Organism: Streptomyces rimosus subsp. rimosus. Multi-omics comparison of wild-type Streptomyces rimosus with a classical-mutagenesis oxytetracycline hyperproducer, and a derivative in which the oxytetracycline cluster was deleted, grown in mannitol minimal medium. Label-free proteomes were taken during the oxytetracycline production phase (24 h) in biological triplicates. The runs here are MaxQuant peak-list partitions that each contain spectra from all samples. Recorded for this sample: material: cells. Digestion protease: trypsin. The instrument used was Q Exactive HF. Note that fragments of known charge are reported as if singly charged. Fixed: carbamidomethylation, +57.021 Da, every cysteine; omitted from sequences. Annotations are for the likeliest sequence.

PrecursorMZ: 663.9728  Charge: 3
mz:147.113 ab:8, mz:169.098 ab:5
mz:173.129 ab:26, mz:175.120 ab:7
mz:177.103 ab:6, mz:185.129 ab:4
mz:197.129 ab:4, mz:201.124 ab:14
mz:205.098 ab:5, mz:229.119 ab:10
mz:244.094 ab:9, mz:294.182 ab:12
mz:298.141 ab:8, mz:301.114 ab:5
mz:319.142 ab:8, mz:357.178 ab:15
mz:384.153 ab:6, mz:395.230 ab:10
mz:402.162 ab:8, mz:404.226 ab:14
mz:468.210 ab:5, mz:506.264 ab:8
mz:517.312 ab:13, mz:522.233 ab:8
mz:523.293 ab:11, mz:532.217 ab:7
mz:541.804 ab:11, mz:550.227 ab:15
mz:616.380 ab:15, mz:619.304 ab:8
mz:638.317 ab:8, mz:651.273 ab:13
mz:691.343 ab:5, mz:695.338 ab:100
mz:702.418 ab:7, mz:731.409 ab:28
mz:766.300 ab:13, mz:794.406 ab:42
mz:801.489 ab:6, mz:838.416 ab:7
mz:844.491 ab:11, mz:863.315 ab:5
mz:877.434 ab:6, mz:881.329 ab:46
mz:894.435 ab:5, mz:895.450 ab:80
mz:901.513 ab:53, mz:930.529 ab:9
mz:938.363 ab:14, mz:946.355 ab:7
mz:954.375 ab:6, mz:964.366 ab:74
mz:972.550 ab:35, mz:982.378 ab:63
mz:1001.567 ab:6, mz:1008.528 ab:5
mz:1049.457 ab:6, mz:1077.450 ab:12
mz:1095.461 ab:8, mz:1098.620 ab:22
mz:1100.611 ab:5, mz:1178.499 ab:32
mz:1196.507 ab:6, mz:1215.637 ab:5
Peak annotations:
147.113	y1
294.182	y2
395.230	y3
523.293	y4
638.317	y5
695.338	y6
794.406	y7
895.450	y8
550.227	b5
651.273	b6
766.300	b7
881.329	b8
982.378	b9
1095.461	b10
1196.507	b11
506.264	y4-NH3
532.217	b5-H2O
863.315	b8-H2O
964.366	b9-H2O
1077.450	b10-H2O
1178.499	b11-H2O
298.141	a3
522.233	a5
954.375	a9
173.129	internal TV-CO
201.124	internal TV
244.094	internal DQ
301.114	internal GDQ
402.162	internal GDQT
Best hit: [Gln->pyro-Glu]-QDVSHTDDTITVGDQTFK [secure]
Precursor mass error: +0.1 ppm
Share of listed intensity explained: 63%
Bond coverage: 13 of 17
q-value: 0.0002
Organism: Streptomyces rimosus
Residues the ladder does not order: Q1-H5